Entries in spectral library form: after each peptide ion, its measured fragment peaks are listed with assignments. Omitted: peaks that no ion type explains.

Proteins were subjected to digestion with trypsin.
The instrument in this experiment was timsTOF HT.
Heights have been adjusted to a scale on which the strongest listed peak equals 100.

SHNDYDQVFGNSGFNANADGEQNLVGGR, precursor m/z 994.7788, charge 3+
	289.159: 45 (y3)
	388.228: 10 (y4)
	615.296: 10 (y12++)
	615.360: 17 (y6)
	639.260: 13 (b11++)
	732.249: 19 (b6)
	743.415: 27 (y7)
	841.840: 12 (b15++)
	844.893: 10 (y17-NH3++)
	929.481: 25 (y9)
	959.385: 32 (b8)
	1044.501: 21 (y10)
	1106.451: 42 (b9)
	1229.580: 15 (y12)
	1300.627: 18 (y13)
	1414.671: 43 (y14)
	1568.640: 37 (b14)
	1618.754: 31 (y16)
	1753.728: 90 (b16)
	1867.786: 20 (b17)
	1876.862: 59 (y19)
	1920.795: 20 (b18-H2O)
	1938.807: 21 (b18)
	2006.897: 25 (y20-NH3)
	2023.922: 100 (y20)
	2239.880: 20 (b21)
	2595.089: 20 (b24)
	2694.133: 59 (b25)
Assignment confidence: 0.99

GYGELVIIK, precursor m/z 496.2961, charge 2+
	278.112: 2 (b3)
	300.155: 11 (internal GEL)
	373.280: 5 (y3)
	399.224: 9 (internal GELV)
	407.157: 1 (b4)
	467.781: 2 (y8++)
	472.350: 9 (y4)
	520.246: 1 (b5)
	585.438: 13 (y5)
	619.308: 3 (b6)
	696.457: 1 (y6-H2O)
	714.473: 6 (y6)
	753.481: 2 (y7-H2O)
	771.497: 100 (y7)
Assignment confidence: 0.99

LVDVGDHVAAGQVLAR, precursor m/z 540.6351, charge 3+
	458.310: 3 (y4)
	511.297: 9 (y10++)
	568.817: 3 (y11++)
	643.391: 15 (y6)
	714.425: 15 (y7)
	736.358: 2 (b7)
	753.906: 15 (y15++)
	785.464: 27 (y8)
	884.530: 10 (y9)
	1021.596: 2 (y10)
	1193.646: 18 (y12)
	1274.700: 5 (y13-H2O)
	1292.709: 23 (y13)
	1389.723: 11 (y14-H2O)
	1390.694: 6 (y14-NH3)
	1407.735: 100 (y14)
	1506.801: 34 (y15)
Assignment confidence: 0.99